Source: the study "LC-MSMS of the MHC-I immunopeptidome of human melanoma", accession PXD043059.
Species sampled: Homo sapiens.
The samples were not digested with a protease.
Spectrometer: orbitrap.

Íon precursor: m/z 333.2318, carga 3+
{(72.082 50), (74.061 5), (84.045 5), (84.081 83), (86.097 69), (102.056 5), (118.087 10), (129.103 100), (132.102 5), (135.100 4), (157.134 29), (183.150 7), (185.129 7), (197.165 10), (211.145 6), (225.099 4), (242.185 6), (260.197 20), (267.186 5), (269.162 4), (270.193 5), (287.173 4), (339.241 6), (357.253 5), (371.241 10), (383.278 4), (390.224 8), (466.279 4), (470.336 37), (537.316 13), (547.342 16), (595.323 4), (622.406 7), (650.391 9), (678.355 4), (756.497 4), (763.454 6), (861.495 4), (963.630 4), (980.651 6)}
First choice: KITGKPIKL (0.99)
Modifications: none
Molecular formula: C47H88N12O11
Calculated mass: 996.6696 Da
Share of listed intensity explained: 41%
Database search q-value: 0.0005
Neutral mass: 996.674 Da
Annotation:
imm. K-NH3: 84.08
imm. L/I: 86.10
y4: 470.34
y2: 260.20
KPI internal: 339.24
b2: 242.19
imm. T: 74.06
y1: 132.10
TGK internal: 287.17
TGK-H2O internal: 269.16
y7: 756.50